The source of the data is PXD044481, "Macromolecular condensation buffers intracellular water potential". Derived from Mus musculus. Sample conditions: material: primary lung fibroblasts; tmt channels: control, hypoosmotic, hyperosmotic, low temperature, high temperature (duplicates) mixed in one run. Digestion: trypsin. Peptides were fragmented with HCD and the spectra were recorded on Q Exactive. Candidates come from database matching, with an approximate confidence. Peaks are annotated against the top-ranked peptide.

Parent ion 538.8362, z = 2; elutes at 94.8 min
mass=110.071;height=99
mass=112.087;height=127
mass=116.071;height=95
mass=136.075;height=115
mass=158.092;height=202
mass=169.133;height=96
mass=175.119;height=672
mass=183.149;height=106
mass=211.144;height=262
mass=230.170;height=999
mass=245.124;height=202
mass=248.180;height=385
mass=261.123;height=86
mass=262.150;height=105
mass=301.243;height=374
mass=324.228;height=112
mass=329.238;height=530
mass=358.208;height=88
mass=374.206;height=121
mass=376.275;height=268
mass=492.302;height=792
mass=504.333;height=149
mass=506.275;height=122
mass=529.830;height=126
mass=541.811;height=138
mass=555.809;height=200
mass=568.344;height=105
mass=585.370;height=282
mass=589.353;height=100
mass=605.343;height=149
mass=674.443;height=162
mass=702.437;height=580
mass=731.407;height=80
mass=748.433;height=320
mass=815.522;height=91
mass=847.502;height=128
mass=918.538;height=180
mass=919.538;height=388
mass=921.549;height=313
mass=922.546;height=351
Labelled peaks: 112.087 Imm-R-NH3, 136.075 Imm-Y, 158.092 y1-NH3, 175.119 y1, 183.149 internal PL-CO, 211.144 internal PL, 230.170 tag ion, 245.124 y2-NH3, 261.123 internal YP, 262.150 y2, 301.243 a1, 324.228 internal PLI, 329.238 b1, 358.208 y3-NH3, 374.206 internal YPL, 492.302 b2, 529.830 precursor-H2O++, 568.344 y5-NH3, 585.370 y5, 589.353 b3, 674.443 a4, 702.437 b4, 731.407 y6-NH3, 748.433 y6, 815.522 b5
Peptide candidates:
1. [TMT6plex]-VYPLISR: confident, 99%
Modified residues: a TMT 6/10/11-plex tag on the N-terminus
Theoretical neutral mass: 1075.6593 Da
Precursor error: -1.3 ppm
Intensity explained: 69%
Backbone bonds with an ion: 6 of 6
Observed mass: 1075.658 Da
Stretches of unproven order: none